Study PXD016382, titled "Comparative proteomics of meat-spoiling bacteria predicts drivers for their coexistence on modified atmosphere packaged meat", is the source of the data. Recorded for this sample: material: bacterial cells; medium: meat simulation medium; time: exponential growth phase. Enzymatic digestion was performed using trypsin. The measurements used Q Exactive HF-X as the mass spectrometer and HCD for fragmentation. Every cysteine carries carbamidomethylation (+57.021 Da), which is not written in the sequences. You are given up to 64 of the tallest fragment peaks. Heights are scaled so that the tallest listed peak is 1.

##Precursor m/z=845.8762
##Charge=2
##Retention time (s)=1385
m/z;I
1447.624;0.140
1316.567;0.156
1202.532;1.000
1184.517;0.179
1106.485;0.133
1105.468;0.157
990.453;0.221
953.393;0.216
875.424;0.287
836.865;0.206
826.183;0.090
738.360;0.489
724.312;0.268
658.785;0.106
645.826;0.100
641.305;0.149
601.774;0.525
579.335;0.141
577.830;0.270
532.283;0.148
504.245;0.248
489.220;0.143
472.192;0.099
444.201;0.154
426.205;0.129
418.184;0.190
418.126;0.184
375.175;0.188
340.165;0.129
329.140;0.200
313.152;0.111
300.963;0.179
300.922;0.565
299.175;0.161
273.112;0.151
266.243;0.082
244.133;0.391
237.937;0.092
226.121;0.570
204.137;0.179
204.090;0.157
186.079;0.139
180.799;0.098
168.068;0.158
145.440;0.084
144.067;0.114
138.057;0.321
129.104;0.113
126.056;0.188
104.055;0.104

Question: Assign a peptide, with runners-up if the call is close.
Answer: {"GSVMNPN(+0.98)DHPHGGGEGK": 0.99}

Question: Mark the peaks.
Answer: {"y2": 204.137, "y6": 504.245, "y7": 641.305, "y8": 738.360, "y9": 875.424, "y10": 990.453, "y11": 1105.468, "y12": 1202.532, "y12++": 601.774, "y13": 1316.567, "y13++": 658.785, "y14": 1447.624, "y14++": 724.312, "b3": 244.133, "b4": 375.175, "b5": 489.220, "b9": 953.393, "y1-H2O": 129.104, "y12-H2O": 1184.517, "b3-H2O": 226.121, "b5-NH3": 472.192, "precursor-H2O++": 836.865, "imm. M": 104.055}